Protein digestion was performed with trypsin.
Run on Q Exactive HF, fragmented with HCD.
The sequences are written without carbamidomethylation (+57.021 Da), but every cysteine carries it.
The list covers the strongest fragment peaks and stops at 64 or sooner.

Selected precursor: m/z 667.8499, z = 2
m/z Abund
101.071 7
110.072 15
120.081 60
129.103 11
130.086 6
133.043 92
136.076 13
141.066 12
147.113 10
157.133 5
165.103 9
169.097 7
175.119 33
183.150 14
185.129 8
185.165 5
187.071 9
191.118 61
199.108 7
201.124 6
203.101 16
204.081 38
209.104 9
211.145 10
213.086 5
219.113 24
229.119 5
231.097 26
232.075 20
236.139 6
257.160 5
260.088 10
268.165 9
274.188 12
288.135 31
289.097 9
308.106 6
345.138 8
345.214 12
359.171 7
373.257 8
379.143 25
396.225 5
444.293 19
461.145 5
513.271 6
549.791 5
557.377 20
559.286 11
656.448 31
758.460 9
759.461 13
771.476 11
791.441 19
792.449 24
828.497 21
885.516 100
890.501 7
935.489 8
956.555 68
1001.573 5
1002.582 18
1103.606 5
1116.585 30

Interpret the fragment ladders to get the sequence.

Charge 2+ and m/z 667.8499 put the neutral mass of the precursor at 1333.685 Da.

Reading the y ions from the C-terminus, with water plus a proton (19.018) as the start:
y1 175.119: +156.101 = R
y2 274.188: +99.069 = V
y3 373.257: +99.069 = V
y4 444.293: +71.036 = A
y5 557.377: +113.084 = L/I
y6 656.448: +99.071 = V
y7 771.476: +115.028 = D
y8 828.497: +57.021 = G
y9 885.516: +57.019 = G
y10 956.555: +71.039 = A
y11 1116.585: +160.030 = C(+57.02)
Difference between MH+ and the last y ion: 218.11 = a gap, perhaps A + F

b ions, from the N-terminus, starting at a proton (1.007):
b2 219.113: +218.106 = a gap, perhaps A + F
b3 379.143: +160.030 = C(+57.02)

Combined: [218.106 Da]CAGGDVLAVVR. These steps give only the mass of each gap. Leu and Ile weigh the same, so both are written L.

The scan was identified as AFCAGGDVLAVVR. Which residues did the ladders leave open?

The gap of 218.106 is AF, calculated 218.106.
The whole peptide comes to 1333.681 Da, against 1333.685 measured.

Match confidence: 0.99
Assignments:
120.08	imm. F
133.04	imm. C(cam)
157.13	int LA-CO
175.12	y1
185.13	int LA
191.12	a2
204.08	int CA-CO
219.11	b2
232.08	int CA
257.16	y2-NH3
274.19	y2
289.10	int CAG
308.11	int FC
373.26	y3
379.14	b3
444.29	y4
549.79	y11-H2O 2+
557.38	y5
656.45	y6
771.48	y7
828.50	y8
885.52	y9
956.56	y10
1116.59	y11